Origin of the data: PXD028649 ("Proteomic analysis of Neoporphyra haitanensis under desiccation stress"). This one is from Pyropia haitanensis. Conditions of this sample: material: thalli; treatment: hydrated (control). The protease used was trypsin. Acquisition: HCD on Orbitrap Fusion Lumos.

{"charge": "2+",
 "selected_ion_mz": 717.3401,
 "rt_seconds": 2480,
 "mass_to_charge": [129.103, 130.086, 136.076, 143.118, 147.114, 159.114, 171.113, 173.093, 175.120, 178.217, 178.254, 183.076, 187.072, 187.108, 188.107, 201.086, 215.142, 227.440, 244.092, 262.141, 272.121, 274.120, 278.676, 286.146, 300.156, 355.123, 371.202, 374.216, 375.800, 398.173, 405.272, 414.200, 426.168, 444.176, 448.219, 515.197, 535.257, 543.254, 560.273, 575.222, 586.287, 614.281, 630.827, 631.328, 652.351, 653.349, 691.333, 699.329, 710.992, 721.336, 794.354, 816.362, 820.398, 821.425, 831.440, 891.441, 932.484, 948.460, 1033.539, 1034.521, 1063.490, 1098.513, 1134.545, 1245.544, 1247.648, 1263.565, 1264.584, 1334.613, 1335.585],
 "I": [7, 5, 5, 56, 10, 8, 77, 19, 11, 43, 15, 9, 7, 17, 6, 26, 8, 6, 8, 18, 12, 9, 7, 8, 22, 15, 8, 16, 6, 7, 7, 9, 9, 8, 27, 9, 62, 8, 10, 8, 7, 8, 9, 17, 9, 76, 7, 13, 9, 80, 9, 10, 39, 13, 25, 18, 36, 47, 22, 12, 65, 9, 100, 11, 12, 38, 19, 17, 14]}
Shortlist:
#1 VAEADGAVWSWDK: 99%
Modifications: none
Chemical formula: C65H92N16O21
Calculated mass: 1432.6623 Da
Cleavages seen: 12 of 12
Protein match: Uncharacterized protein (I4F81_000395, A0ACC3BJ52)
Order taken from the database: none
Identified fragments: y1 (147.114), y2 (262.141), y3 (448.219), y4 (535.257), y5 (721.336), y6 (820.398), y7 (891.441), y8 (948.460), y9 (1063.490), y11 (1263.565), y12 (1334.613), b2 (171.113), b3 (300.156), b7 (614.281), y1-H2O (129.103), y1-NH3 (130.086), y11-H2O (1245.544), a2 (143.118), a7 (586.287), AE-CO internal (173.093), AE-H2O internal (183.076), AD internal (187.072), AE internal (201.086), ADG internal (244.092), WS internal (274.120)